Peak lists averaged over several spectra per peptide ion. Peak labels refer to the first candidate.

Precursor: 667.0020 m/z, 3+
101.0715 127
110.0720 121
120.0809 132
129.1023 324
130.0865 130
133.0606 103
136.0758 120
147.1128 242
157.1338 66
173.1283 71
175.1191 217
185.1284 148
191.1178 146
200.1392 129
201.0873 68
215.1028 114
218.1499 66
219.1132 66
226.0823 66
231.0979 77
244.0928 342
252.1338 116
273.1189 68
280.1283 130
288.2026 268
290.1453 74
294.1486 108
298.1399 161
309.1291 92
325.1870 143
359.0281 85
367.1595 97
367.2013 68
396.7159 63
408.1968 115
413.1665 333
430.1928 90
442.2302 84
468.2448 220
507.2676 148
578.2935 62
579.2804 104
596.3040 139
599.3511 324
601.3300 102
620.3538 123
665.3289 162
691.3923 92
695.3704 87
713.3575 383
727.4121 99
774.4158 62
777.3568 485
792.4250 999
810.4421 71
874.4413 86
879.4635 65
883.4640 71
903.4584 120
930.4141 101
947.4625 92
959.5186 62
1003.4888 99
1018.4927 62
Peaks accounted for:
mz,ion
110.0720,imm H
129.1023,y1-H2O
130.0865,y1-NH3
147.1128,y1
294.1486,y2
309.1291,b3
408.1968,b4
507.2676,b5
601.3300,y6-CH4SO
620.3538,b6
665.3289,y6
691.3923,b7
879.4635,y8
ID: NGHVVIAGDGQ(deam)ATLGNTVM(ox)K 55%; alternatively NGHVVIAGDGQATLGN(deam)TVM(ox)K 35%
Organism: Escherichia coli

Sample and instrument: The biological material was derived from Escherichia coli. Precursors were fragmented using HCD.